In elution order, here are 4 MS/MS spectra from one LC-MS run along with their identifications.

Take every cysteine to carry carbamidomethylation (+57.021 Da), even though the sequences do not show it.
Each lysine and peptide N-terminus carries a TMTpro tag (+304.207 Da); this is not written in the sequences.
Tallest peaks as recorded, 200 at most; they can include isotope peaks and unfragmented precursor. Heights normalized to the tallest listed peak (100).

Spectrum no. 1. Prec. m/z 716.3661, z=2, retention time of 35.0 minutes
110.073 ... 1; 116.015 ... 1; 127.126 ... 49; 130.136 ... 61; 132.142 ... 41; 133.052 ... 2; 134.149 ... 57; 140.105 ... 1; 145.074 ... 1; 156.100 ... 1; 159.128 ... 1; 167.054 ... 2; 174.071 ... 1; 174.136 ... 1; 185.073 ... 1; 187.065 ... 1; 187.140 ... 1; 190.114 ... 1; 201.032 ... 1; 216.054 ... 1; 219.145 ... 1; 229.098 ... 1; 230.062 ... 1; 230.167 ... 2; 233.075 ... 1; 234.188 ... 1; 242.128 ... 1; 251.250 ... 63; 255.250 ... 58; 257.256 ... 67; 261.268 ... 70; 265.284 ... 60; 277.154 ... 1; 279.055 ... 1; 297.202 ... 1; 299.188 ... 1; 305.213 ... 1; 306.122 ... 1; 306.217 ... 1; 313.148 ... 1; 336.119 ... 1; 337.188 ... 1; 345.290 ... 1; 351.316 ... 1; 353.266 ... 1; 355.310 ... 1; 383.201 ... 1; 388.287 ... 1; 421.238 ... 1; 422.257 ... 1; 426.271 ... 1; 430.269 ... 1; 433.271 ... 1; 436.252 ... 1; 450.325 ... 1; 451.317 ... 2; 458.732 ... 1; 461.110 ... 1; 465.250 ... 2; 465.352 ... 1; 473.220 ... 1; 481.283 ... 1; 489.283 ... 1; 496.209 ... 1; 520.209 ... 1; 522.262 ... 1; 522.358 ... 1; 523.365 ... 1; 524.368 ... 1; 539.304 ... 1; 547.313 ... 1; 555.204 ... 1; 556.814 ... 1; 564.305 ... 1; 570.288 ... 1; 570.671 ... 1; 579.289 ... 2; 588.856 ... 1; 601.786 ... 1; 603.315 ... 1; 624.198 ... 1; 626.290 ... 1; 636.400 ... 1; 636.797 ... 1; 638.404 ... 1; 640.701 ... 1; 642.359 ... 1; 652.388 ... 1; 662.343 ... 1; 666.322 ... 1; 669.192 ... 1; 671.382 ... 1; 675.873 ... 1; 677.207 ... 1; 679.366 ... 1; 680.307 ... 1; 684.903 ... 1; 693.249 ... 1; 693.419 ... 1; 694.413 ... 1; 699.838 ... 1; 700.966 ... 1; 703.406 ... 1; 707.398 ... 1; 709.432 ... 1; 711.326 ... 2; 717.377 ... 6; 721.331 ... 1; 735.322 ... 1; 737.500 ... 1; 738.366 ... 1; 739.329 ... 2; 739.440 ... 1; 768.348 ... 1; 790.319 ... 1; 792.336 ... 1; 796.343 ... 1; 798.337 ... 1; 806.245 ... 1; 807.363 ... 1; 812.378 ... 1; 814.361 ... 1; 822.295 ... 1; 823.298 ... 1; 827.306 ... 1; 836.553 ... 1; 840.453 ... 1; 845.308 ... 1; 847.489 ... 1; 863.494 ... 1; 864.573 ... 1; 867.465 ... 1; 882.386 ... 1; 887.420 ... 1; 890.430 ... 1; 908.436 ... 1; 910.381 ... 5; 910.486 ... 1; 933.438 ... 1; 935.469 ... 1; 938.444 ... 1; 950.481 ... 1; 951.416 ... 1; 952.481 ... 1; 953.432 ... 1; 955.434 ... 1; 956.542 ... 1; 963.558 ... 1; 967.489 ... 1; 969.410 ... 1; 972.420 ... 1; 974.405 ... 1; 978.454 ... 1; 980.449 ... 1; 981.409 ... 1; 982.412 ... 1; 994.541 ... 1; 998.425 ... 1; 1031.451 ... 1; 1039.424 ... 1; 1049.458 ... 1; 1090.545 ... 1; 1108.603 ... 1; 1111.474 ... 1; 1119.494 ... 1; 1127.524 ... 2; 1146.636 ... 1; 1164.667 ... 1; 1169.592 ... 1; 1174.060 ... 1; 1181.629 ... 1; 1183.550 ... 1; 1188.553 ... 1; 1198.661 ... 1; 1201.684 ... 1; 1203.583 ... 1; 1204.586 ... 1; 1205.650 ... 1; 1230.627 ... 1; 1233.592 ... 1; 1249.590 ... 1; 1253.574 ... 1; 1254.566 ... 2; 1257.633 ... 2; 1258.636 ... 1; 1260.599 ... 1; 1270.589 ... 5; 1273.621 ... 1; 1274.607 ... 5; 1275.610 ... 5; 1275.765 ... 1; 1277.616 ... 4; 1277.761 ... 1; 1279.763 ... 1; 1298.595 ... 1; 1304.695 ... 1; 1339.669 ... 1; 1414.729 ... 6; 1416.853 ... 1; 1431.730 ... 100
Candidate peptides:
1. CNCGNAK, probability 90%
Labelled peaks: reporter ion 127.126, reporter ion 130.136, reporter ion 132.142, reporter ion 134.149, whole tag 305.213, whole tag iso1 306.217, y1 451.317, b1 465.250, y2 522.358, b2 579.289, y3 636.400, y4 693.419, a3 711.326, b3 739.329, a4 768.348, b4 796.343, a5 882.386, b5 910.381, y6-17 950.481, a6 953.432, y6 967.489, b6 981.409, b6 iso1 982.412, parent 1431.730

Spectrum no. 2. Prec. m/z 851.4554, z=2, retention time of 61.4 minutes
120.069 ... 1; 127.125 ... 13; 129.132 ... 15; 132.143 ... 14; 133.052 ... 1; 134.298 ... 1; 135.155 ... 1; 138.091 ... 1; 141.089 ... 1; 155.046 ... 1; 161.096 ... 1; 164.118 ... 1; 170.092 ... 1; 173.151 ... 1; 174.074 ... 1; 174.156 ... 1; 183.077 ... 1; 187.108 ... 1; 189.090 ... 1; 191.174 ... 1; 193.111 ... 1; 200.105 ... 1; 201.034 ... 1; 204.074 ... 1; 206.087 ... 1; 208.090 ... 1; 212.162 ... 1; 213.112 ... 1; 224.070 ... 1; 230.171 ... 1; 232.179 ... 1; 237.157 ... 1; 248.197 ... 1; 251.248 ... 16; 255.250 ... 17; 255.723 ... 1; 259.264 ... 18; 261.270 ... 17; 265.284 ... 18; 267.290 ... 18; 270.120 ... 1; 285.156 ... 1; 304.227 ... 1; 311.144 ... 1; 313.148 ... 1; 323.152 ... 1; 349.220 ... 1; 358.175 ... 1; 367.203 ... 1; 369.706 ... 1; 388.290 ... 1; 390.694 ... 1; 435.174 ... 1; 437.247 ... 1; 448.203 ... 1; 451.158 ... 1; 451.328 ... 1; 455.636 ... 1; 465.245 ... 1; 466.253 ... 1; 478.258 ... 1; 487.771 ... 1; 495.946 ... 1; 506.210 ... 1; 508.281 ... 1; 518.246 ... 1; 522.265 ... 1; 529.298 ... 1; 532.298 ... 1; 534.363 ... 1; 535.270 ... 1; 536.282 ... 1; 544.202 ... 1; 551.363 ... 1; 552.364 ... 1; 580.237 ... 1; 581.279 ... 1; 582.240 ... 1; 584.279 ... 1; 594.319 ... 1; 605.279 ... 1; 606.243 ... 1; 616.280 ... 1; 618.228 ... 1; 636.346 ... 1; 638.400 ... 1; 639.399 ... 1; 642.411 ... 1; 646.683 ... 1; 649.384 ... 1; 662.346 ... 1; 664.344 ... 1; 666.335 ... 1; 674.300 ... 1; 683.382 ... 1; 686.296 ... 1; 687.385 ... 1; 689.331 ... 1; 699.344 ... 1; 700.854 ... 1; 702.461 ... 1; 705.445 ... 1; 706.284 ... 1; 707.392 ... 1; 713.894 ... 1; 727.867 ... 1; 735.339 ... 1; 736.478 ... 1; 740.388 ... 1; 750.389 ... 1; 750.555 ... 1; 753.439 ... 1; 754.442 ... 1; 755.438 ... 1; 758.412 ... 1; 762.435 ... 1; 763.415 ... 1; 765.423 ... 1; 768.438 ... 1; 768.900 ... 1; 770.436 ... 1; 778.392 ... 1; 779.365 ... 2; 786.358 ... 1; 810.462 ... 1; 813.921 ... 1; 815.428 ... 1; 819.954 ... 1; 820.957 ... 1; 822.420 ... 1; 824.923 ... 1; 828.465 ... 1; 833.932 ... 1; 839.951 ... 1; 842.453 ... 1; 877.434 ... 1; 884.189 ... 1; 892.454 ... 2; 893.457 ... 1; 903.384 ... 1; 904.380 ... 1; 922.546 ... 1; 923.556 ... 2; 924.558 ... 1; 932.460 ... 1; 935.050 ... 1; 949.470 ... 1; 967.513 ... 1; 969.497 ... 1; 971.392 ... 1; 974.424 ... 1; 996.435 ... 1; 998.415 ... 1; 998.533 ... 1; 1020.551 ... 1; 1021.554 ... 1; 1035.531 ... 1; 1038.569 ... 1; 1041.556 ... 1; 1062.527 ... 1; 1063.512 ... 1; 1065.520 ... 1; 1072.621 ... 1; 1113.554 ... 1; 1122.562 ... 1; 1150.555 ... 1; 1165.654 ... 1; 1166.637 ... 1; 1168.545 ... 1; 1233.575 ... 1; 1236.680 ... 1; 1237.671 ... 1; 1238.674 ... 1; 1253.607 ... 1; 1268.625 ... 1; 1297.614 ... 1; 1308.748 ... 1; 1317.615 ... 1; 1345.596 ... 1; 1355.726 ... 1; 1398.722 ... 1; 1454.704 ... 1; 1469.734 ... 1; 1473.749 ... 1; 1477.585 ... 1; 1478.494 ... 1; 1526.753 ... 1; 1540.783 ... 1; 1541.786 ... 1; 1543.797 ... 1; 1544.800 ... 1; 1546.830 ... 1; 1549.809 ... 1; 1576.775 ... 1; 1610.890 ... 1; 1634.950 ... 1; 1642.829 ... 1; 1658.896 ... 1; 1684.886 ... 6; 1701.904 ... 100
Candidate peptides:
1. CAQDLGNSTK, probability 90%
Labelled peaks: reporter ion 127.125, reporter ion 129.132, reporter ion 132.143, reporter ion 135.155, a1 437.247, b1 465.245, b1 iso1 466.253, a2 508.281, y2-18 534.363, b2 536.282, y2 552.364, a3 636.346, y3 639.399, b3 664.344, y4 753.439, y4 iso1 754.442, b4 779.365, y5 810.462, parent-18(2+) 842.453, b5 892.454, b5 iso1 893.457, y6 923.556, y6 iso1 924.558, b6-17 932.460, b6 949.470, y7-18 1020.551, y7-18 iso1 1021.554, y7 1038.569, b7 1063.512, b8 1150.555, y8 1166.637, b9-18 1233.575, y9 1237.671, y9 iso1 1238.674, parent 1701.904

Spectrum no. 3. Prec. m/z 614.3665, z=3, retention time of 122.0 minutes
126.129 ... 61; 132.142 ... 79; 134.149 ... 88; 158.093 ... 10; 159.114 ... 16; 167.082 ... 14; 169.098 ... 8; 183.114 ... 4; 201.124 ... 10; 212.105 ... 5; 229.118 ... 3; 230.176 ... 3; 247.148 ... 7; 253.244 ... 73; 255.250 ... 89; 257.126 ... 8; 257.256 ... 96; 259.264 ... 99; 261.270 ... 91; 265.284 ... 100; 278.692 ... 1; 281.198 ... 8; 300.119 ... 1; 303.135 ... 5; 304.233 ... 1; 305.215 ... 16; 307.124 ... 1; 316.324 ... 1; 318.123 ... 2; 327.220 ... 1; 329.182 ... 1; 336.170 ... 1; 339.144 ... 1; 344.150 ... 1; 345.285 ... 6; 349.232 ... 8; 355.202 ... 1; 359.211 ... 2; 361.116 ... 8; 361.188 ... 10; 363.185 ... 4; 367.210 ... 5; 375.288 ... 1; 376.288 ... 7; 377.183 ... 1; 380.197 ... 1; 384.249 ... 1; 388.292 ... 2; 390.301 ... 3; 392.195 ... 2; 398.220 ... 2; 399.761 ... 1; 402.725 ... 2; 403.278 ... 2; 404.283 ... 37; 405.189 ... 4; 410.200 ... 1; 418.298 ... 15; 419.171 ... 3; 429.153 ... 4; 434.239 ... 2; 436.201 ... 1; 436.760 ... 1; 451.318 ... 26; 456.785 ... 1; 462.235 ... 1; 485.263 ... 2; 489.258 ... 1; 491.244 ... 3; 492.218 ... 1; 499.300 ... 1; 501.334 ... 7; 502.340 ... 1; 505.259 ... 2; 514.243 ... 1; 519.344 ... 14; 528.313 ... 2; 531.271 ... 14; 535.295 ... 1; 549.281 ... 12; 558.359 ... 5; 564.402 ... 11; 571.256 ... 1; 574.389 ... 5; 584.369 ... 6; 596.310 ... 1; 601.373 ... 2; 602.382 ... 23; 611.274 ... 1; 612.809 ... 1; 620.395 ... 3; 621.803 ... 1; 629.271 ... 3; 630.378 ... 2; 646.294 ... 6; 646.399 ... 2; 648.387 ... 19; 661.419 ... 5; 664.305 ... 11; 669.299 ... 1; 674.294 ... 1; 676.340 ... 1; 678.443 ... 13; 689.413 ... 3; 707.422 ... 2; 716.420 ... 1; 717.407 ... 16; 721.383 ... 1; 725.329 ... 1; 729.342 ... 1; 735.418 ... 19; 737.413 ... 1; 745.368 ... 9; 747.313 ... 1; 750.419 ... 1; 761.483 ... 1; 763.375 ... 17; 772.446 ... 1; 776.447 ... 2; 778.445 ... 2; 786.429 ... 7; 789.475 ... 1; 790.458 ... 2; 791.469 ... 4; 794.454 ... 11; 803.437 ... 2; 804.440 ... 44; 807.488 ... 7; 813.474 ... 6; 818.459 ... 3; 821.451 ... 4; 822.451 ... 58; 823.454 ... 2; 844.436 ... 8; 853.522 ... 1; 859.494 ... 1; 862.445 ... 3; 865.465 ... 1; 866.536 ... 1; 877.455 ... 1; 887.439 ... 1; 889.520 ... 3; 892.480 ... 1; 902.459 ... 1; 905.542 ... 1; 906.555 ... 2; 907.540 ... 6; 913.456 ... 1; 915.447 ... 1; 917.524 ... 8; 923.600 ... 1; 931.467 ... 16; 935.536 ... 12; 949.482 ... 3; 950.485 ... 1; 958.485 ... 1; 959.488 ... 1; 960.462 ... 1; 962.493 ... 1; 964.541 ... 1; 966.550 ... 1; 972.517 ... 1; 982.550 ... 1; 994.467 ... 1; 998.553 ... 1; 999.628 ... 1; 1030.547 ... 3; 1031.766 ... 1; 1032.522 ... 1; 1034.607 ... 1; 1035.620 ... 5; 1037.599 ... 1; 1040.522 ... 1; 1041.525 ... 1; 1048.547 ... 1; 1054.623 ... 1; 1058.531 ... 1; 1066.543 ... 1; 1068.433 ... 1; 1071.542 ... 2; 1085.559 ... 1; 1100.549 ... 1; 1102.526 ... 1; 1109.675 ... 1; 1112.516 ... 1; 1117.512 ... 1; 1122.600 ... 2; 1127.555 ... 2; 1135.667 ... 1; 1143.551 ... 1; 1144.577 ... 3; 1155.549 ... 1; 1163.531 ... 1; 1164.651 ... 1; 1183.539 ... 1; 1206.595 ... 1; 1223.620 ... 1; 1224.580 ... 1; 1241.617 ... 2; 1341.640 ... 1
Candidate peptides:
1. ITESSIVENLK, probability 99%
Labelled peaks: reporter ion 126.129, reporter ion 132.142, reporter ion 134.149, whole tag 305.215, a1 390.301, b1 418.298, y1 451.318, b2-18 501.334, b2-18 iso1 502.340, b2 519.344, y2 564.402, a3 620.395, b3-18 630.378, b3 648.387, y3-17 661.419, y3 678.443, a4 707.422, b4-18 717.407, b4 735.418, y4-18 789.475, y4-17 790.458, a5 794.454, b5-18 804.440, y4 807.488, b5 822.451, b5 iso1 823.454, y5-17 889.520, y5 906.555, a6 907.540, b6-18 917.524, b6 935.536, b7 1034.607

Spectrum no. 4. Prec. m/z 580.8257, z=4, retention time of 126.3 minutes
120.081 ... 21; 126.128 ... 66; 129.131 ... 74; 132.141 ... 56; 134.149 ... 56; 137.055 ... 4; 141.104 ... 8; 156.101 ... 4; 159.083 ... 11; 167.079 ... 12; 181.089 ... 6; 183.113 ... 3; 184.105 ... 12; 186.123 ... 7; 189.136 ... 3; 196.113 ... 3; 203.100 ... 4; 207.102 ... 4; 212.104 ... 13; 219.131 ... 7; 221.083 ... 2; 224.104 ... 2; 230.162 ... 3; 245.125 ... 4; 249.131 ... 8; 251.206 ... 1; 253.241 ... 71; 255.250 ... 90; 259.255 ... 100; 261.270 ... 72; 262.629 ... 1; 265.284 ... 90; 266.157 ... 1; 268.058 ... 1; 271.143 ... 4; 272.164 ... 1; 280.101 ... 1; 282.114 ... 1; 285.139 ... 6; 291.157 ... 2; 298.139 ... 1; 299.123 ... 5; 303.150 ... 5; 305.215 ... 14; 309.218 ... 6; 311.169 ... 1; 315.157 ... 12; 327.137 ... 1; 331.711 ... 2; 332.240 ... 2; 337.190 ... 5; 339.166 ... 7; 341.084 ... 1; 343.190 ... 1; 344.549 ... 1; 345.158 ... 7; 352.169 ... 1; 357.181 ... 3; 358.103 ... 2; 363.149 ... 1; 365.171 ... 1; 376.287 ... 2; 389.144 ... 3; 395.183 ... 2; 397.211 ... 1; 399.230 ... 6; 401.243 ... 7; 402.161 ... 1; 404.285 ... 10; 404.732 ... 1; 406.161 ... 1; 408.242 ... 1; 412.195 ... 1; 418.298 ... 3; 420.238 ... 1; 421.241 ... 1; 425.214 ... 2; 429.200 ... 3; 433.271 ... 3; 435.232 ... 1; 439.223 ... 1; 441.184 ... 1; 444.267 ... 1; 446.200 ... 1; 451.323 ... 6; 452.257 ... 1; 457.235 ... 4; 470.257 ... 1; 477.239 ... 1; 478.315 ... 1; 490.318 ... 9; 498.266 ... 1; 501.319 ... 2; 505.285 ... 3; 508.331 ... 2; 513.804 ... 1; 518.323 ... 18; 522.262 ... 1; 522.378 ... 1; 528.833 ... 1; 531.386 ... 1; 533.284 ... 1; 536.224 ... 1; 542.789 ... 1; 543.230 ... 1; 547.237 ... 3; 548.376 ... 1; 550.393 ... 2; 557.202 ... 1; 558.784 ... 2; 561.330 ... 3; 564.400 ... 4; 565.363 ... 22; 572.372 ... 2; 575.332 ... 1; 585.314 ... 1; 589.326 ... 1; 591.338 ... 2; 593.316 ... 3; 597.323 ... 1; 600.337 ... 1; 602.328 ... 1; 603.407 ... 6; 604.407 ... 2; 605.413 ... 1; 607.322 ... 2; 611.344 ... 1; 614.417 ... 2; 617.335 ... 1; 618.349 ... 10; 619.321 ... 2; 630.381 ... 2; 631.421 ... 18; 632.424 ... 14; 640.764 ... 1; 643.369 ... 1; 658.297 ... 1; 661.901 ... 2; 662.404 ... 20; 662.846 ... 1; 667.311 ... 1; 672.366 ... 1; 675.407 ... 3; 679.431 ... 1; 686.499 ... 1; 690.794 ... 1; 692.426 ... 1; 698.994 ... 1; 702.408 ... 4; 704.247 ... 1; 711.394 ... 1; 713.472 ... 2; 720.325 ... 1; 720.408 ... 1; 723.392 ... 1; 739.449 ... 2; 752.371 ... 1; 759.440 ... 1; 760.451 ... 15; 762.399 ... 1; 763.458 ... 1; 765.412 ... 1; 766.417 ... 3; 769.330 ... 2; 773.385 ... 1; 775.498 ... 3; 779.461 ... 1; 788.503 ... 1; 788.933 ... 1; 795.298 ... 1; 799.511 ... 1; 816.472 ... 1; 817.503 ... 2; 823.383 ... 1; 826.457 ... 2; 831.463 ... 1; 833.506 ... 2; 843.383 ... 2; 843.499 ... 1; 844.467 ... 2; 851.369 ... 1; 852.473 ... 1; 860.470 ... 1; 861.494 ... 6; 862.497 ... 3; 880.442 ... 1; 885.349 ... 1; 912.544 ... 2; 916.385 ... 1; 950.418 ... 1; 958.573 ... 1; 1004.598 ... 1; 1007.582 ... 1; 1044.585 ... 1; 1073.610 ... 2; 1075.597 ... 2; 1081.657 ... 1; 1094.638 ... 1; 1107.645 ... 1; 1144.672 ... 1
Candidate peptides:
1. VNIETPNVNMEIPGGK, probability 90%
Labelled peaks: reporter ion 126.128, reporter ion 129.131, reporter ion 132.141, reporter ion 134.149, whole tag 305.215, y4(2+) 331.711, a1 376.287, b1 404.285, y6-17(2+) 444.267, y1 451.323, y2 508.331, b2 518.323, y3 565.363, a3 603.407, a3 iso1 604.407, a3 iso2 605.413, b3 631.421, b3 iso1 632.424, y4 662.404, b4 760.451, y5 775.498, a5 833.506, b5-18 843.499, b5-17 844.467, b5 861.494, b5 iso1 862.497

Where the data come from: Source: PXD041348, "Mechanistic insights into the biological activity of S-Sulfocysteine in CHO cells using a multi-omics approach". Material from Cricetulus griseus was analysed. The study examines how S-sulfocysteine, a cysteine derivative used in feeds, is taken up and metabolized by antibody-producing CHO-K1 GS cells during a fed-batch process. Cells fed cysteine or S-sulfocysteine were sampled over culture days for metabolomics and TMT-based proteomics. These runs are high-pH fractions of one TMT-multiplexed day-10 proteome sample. Experimental condition: run type: fraction series; strain: CHO-K1 GS; material: cells; extract: tryptic peptides, high pH reversed-phase fraction; fraction: fraction 3. Digestion of the proteins employed trypsin. Spectra from timsTOF Pro.